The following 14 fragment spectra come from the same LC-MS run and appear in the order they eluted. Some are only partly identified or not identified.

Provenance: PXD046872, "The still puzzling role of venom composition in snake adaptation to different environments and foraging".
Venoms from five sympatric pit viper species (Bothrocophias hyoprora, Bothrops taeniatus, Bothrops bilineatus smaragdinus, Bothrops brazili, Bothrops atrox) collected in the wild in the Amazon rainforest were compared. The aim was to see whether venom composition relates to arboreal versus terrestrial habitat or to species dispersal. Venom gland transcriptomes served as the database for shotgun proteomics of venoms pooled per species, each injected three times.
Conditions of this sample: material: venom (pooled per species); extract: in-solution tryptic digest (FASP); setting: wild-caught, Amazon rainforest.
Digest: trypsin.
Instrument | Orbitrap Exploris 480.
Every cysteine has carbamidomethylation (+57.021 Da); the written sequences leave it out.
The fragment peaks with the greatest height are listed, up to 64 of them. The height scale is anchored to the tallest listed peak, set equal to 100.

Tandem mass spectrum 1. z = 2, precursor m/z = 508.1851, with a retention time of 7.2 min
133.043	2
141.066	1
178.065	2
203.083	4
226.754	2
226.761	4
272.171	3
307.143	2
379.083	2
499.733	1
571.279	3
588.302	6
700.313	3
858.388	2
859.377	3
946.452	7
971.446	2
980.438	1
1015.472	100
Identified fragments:
133.043  a1+
307.143  y2+
Suggested sequence: CCDATTCK - 0.45

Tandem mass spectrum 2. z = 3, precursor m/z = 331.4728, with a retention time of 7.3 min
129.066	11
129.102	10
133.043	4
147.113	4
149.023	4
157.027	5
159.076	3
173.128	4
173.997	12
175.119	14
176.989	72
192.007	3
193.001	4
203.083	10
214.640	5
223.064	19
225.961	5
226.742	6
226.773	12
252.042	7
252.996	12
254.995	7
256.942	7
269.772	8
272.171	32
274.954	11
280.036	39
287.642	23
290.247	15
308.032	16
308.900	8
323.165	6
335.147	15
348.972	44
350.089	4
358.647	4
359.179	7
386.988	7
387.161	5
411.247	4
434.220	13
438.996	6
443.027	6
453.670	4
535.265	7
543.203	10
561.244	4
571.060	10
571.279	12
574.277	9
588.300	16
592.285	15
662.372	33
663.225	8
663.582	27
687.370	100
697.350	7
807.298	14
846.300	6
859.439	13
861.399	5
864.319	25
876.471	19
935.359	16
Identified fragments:
133.043  imm(C(cam))
175.119  y1+
214.640  y3++
272.171  y2+
359.179  y5++
411.247  y3-NH3+
571.279  y4-NH3+
588.300  y4+
Suggested sequence: DCECRPR - 0.85

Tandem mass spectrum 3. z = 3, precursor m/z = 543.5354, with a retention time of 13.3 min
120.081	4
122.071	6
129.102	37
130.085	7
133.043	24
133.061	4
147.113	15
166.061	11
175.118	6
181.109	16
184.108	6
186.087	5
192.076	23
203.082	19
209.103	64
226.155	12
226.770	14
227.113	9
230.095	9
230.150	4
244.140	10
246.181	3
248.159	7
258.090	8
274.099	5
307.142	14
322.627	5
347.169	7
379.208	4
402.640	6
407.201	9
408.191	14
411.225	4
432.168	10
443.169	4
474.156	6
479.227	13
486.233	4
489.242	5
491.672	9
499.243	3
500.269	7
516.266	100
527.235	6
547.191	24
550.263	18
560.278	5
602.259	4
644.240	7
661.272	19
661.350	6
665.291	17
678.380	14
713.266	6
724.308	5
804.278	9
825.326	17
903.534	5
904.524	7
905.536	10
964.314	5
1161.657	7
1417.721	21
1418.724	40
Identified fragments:
129.102  y1-H2O+
130.085  y1-NH3+
133.043  imm(C(cam))
147.113  y1+
274.099  b4++
307.142  y2+
322.627  b5++
402.640  b6++
408.191  y3+
432.168  b3+
479.227  y4+
547.191  b4+
550.263  y5+
644.240  b5+
665.291  y6+
804.278  b6+
825.326  y7+
964.314  b7+
Suggested sequence: N(deam)CRDPCCDAATCK - 0.99

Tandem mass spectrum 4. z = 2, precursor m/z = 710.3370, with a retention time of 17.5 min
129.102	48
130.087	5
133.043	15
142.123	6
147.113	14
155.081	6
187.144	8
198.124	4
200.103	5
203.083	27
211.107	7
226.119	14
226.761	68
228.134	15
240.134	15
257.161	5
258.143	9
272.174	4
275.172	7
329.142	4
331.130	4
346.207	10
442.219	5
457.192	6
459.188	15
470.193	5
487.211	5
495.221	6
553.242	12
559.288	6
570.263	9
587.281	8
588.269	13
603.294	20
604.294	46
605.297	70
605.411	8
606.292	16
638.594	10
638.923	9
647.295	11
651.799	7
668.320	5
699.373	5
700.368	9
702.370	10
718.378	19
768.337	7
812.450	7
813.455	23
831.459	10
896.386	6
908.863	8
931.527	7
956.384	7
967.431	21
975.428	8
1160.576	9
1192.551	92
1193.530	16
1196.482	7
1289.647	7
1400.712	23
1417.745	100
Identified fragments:
129.102  y1-H2O+
130.087  y1-NH3+
133.043  imm(C(cam))
147.113  y1+
211.107  b2-NH3+
228.134  b2+
495.221  y4+
588.269  y10-NH3++
651.799  y11-H2O++
768.337  y6+
896.386  y7+
967.431  y8+
1192.551  y10+
Suggested sequence: VQPQAQSWSCTK - 0.99

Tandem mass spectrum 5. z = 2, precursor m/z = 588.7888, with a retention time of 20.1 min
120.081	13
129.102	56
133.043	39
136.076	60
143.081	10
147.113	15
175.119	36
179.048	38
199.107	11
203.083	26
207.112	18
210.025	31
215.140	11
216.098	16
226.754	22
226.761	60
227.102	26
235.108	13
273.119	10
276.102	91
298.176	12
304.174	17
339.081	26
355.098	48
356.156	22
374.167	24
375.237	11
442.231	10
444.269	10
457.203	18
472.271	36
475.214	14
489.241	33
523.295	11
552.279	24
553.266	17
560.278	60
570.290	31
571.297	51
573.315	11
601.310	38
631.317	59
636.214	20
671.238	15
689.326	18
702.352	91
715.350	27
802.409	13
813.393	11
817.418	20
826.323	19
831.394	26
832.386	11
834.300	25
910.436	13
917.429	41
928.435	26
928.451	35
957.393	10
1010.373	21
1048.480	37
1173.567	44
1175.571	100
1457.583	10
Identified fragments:
136.076  imm(Y)
175.119  y1+
689.326  y5+
802.409  y6+
917.429  y7+
1048.480  y8+
Suggested sequence: KMDIYTYSR - 0.90

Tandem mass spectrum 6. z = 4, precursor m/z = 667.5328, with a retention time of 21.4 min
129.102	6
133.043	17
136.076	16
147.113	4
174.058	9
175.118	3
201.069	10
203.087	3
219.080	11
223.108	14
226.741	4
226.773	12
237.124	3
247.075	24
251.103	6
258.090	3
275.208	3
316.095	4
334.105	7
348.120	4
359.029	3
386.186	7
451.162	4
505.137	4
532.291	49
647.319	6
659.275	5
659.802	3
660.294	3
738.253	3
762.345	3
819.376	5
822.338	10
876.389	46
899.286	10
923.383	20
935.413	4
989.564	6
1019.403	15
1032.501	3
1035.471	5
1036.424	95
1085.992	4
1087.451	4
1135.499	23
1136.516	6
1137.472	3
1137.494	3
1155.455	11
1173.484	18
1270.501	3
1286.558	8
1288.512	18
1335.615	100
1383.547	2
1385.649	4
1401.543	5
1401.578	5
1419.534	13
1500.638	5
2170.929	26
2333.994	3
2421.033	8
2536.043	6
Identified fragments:
129.102  y1-H2O+
133.043  imm(C(cam))
136.076  imm(Y)
147.113  y1+
219.080  a2+
223.108  int(SY-CO)
247.075  b2+
251.103  int(SY)
258.090  int(PC)
275.208  y2+
316.095  b3-H2O+
334.105  b3+
386.186  int(PCK)
532.291  y4+
647.319  y5+
762.345  y6+
819.376  y7+
876.389  y8+
1019.403  y9-NH3+
1035.471  y18++
1036.424  y9+
1085.992  y19++
1135.499  y10+
1401.543  b12-H2O+
1419.534  b12+
2170.929  y19+
2333.994  y20+
2421.033  y21+
2536.043  y22+
Suggested sequence: MDSYTYSRENGDIVCGGDDPCKK - 0.75

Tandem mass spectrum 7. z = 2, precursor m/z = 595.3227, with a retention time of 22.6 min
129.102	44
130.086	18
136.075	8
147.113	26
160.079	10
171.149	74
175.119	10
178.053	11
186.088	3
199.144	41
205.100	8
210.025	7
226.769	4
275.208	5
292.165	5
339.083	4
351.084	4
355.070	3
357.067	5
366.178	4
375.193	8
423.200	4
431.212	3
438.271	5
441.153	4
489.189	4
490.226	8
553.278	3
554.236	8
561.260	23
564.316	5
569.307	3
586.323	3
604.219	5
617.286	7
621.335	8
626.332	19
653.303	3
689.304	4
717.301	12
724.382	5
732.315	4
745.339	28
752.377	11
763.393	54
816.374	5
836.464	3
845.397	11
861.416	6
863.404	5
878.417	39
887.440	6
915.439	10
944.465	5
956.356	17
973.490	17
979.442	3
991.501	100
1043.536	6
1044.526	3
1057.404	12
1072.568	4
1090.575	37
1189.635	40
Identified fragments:
129.102  y1-H2O+
130.086  y1-NH3+
136.075  imm(Y)
147.113  y1+
171.149  a2+
199.144  b2+
275.208  y2+
292.165  int(YK)
366.178  int(LDH)
423.200  int(LDHG)
438.271  y3+
441.153  int(DHGM)
489.189  int(HGMY)
564.316  b5+
569.307  y4+
586.323  parent-H2O++
621.335  b6+
626.332  y5+
724.382  a7+
752.377  b7+
763.393  y6+
878.417  y7+
887.440  a8+
915.439  b8+
973.490  y8-H2O+
991.501  y8+
1043.536  b9+
1072.568  y9-H2O+
1090.575  y9+
1189.635  parent+
Suggested sequence: VVLDHGMYKK - 0.99

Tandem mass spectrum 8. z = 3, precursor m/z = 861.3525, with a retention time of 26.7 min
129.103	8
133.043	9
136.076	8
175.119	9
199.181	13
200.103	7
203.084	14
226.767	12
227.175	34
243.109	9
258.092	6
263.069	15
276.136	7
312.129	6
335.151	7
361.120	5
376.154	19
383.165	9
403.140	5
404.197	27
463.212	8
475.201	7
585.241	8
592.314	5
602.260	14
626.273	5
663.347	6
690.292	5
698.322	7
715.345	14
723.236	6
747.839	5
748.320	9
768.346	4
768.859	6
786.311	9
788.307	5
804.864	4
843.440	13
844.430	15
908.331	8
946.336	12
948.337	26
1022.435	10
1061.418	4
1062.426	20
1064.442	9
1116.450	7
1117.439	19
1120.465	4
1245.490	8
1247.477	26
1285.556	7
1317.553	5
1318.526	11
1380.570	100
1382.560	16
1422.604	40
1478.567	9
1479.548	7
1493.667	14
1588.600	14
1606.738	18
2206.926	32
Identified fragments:
129.103  y1-H2O+
133.043  imm(C(cam))
136.076  imm(Y)
263.069  b2+
376.154  b3+
404.197  y3+
908.331  y8+
1022.435  y18++
1120.465  y10+
2206.926  y19+
Suggested sequence: M(ox)DIYTYSREN(deam)GDIVCGGDDPCK - 0.65

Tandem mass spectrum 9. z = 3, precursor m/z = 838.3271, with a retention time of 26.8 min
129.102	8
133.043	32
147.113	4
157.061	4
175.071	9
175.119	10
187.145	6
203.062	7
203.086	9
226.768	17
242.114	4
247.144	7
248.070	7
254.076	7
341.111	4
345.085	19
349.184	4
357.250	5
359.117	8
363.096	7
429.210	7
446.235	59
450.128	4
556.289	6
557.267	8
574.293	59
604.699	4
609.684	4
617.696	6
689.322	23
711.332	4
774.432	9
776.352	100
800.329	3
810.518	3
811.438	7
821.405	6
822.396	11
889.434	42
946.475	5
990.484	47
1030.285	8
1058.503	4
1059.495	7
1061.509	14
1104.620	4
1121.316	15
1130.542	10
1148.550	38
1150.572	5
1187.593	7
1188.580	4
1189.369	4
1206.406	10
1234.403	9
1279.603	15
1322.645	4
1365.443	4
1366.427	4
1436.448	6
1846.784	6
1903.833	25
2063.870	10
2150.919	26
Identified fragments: no assignments
Suggested sequence: unknown

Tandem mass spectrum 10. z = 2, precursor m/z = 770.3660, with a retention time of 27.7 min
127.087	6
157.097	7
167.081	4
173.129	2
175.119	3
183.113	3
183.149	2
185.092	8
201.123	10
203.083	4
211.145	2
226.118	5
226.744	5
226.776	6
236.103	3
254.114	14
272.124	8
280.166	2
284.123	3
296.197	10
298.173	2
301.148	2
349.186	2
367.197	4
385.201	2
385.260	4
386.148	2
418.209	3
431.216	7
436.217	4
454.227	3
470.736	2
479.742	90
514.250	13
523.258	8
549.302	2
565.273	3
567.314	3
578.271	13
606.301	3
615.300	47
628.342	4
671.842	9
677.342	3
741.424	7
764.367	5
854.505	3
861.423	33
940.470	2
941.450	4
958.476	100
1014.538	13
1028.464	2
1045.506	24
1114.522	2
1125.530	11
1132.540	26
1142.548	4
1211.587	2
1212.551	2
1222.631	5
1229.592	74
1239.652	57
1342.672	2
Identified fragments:
175.119  y1+
201.123  a2+
615.300  y4+
1028.464  y8+
1125.530  y9+
1212.551  y10+
Suggested sequence: DIVSPPVCGNYYR - 0.35

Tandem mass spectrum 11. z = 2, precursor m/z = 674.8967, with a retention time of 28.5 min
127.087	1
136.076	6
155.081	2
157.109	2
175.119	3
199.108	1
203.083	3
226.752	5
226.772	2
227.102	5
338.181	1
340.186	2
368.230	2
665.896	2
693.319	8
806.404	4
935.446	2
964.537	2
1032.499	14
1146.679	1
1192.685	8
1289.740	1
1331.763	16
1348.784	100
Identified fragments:
157.109  y1-H2O+
175.119  y1+
368.230  y3-NH3+
665.896  parent-H2O++
964.537  b8+
1192.685  y10+
1348.784  parent+
Suggested sequence: RPPCILNIPLR - 0.85

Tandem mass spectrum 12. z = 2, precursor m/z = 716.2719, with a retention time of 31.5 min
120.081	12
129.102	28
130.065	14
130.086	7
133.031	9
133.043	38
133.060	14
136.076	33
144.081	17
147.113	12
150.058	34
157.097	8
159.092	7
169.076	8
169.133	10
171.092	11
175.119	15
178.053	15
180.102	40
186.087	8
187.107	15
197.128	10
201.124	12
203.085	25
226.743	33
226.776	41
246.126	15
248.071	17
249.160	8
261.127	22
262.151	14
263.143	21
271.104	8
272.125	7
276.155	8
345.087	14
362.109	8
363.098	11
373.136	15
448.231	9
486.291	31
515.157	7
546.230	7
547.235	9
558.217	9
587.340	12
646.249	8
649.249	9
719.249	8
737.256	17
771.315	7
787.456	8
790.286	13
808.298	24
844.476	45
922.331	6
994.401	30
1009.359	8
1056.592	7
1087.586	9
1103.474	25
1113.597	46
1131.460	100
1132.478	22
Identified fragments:
133.043  imm(C(cam))
150.058  y1+
263.143  y2+
345.087  b3-H2O+
363.098  b3+
719.249  b6-H2O+
737.256  b6+
790.286  b7-H2O+
808.298  b7+
922.331  b8+
1009.359  b9+
Suggested sequence: DSCTCLANSCIM - 0.90

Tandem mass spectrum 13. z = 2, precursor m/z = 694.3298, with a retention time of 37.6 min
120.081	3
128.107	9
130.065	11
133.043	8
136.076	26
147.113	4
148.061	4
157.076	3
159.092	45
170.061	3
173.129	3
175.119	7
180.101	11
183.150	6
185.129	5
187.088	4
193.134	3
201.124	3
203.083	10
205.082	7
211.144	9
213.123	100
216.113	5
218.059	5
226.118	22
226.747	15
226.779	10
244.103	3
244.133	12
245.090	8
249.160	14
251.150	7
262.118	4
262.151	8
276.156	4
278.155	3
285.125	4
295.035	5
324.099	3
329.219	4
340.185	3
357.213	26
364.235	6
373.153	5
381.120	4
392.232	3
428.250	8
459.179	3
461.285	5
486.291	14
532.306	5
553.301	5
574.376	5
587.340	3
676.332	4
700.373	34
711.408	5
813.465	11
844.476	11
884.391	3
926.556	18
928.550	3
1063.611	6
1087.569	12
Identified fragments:
133.043  imm(C(cam))
213.123  y2+
226.118  b2-H2O+
244.133  b2+
329.219  a3+
357.213  b3+
373.153  y3+
428.250  b4+
Suggested sequence: (carb)-SIIAGNTDVTCPP - 0.90

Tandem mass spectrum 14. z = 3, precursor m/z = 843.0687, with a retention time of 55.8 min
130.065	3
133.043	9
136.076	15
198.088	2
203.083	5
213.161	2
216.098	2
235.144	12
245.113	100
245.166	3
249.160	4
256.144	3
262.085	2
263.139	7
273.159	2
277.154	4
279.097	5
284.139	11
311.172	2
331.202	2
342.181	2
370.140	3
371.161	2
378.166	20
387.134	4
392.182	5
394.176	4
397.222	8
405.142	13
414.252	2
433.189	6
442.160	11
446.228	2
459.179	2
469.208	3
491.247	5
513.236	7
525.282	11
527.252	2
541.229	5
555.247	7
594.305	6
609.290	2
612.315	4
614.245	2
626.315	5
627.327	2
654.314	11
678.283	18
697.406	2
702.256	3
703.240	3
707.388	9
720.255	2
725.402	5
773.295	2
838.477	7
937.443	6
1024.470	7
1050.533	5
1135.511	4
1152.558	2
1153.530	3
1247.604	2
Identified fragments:
133.043  imm(C(cam))
136.076  imm(Y)
198.088  int(QS-H2O)
216.098  int(QS)
235.144  a2+
245.113  y2+
249.160  int(YL-CO)
256.144  int(PW-CO)
262.085  int(TC)
263.139  b2+
277.154  int(YL)
279.097  int(YD)
284.139  int(PW)
378.166  b3+
387.134  y3-H2O+
392.182  int(DYL)
397.222  int(LPW)
405.142  y3+
442.160  int(YDY)
513.236  a4+
525.282  int(PWIQ)
541.229  b4+
555.247  int(YDYL)
612.315  int(PWIQS)
626.315  a5+
654.314  b5+
725.402  int(PWIQSI)
937.443  b7+
1050.533  b8+
1247.604  b10-H2O+
Suggested sequence: VYDYLPWIQSIIAGNTDATCPE as its M+1 isotope - 0.90